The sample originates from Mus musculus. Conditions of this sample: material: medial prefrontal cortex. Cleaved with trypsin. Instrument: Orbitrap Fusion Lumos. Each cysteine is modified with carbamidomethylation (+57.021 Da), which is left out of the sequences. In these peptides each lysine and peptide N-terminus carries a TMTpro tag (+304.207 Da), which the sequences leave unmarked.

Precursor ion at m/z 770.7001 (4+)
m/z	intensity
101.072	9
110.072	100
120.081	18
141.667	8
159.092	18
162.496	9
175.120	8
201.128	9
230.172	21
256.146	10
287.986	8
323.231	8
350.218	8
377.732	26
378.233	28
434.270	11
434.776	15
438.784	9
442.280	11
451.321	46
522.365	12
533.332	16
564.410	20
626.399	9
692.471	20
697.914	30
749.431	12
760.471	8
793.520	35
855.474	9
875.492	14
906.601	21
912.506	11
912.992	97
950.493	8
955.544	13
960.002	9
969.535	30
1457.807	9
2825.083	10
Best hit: LDLNDSKWEDIHVITGALK (99%)
Calculated mass: 3078.7535 Da
Error: +5.8 ppm
Share of listed intensity explained: 60%
Bonds covered: 12 of 18
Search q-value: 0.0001
Protein: Rho GTPase-activating protein 12 (Arhgap12, Q8C0D4)
Neutral mass: 3078.771 Da
Residues whose order the peaks leave open: L1-D2, L3-N4, S6-K7, W8-E9, H12-V13, G16-A17
Peak assignments: immonium H (110.072), immonium W (159.092), y(1) (451.321), b(2) (533.332), y(2) (564.410), y(4) (692.471), b(7)++ (697.914), b(4) (760.471), y(5) (793.520), b(9)++ (855.474), b(5) (875.492), y(6) (906.601), b(10)++ (912.992), b(11)++ (969.535)